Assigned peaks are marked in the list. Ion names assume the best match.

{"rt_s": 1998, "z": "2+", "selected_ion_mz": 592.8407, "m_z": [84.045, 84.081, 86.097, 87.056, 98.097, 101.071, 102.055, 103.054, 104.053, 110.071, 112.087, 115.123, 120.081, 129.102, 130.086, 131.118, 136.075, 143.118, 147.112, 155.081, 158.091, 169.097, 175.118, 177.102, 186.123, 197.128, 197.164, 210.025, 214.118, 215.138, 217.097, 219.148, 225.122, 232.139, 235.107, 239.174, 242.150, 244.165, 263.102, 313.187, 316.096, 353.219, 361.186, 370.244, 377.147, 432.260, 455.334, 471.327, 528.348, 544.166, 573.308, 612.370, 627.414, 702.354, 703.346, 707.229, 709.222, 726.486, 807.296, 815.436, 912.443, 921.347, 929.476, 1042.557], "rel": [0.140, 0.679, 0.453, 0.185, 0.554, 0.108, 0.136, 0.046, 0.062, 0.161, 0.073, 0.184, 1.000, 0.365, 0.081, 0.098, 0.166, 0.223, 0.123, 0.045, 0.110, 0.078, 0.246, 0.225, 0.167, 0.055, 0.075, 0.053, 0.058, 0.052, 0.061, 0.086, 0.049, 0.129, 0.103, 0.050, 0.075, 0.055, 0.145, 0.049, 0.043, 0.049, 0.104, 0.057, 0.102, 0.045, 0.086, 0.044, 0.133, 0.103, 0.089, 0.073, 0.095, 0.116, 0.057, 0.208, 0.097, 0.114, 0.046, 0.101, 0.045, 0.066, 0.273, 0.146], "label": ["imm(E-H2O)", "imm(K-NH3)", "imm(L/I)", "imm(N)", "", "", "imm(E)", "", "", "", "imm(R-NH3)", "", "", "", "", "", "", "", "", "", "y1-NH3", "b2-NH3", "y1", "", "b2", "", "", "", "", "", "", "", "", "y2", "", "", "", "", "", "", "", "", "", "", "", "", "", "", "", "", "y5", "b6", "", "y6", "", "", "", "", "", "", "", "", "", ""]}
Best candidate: KGLLAEINNGR
Match confidence: uncertain, 60%
Not ruled out: KGLALEINNGR - outside chance, 20%; another sequence or form - outside chance, 20%

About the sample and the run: Source organism: Phaeocystis antarctica. Digest: trypsin. These spectra were measured on Q Exactive.